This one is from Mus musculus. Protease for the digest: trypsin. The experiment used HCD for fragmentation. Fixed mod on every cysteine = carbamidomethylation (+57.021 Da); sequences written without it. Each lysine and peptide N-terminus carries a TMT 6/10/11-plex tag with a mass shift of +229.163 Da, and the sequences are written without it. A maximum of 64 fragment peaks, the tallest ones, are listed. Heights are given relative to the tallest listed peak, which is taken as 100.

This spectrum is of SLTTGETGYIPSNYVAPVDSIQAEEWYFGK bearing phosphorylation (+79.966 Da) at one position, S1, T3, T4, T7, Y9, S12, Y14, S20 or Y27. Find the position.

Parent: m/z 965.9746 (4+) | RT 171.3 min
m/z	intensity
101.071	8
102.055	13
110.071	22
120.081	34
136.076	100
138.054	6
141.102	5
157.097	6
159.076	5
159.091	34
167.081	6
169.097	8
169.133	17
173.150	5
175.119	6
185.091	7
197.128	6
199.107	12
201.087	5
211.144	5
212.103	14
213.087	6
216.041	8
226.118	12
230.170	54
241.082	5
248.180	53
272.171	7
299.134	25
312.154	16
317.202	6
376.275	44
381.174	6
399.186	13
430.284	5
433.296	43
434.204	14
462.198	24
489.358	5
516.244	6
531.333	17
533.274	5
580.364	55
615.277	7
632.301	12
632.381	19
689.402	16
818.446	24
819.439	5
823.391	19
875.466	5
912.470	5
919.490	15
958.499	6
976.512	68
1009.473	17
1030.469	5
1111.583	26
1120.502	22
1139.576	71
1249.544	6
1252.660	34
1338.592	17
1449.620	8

On the basis of y4 at 823.391, y5 at 1009.473 and y8 at 1338.592, the site that fits is Y27, not S20. Ion(s) y4 at 823.391, y5 at 1009.473 and y8 at 1338.592: match for Y27, no match for Y14. A fit to y4 at 823.391, y5 at 1009.473 and y8 at 1338.592 is obtained with Y27 and not with S12. The modification is assigned to Y27: SLTTGETGYIPSNYVAPVDSIQAEEWY(+79.97)FGK.

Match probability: 99%
Annotation:
136.076 → imm(Y)
1139.576 → b9
976.512 → b8
580.364 → y3
230.170 → whole tag
376.275 → y1
433.296 → y2
120.081 → imm(F)
159.091 → imm(W)
1252.660 → b10
1111.583 → a9
299.134 → internal PSN
462.198 → internal PSNY
818.446 → b6
1120.502 → y6-H2O
632.381 → b4
823.391 → y4
531.333 → b3
169.133 → internal PV-CO
1338.592 → y8
1009.473 → y5
689.402 → b5
312.154 → internal PVD
919.490 → b7
102.055 → imm(E)
399.186 → internal PVDS
632.301 → internal PSNYVA
101.071 → imm(Q)
216.041 → imm(Y(ph))
1449.620 → y9-NH3
169.097 → internal AP
185.091 → internal PS
197.128 → internal PV
1249.544 → y7-H2O
167.081 → internal PS-H2O
157.097 → internal PS-CO
317.202 → b1
958.499 → b8-H2O
141.102 → internal AP-CO
201.087 → internal AE
211.144 → internal IP
430.284 → b2
159.076 → internal TG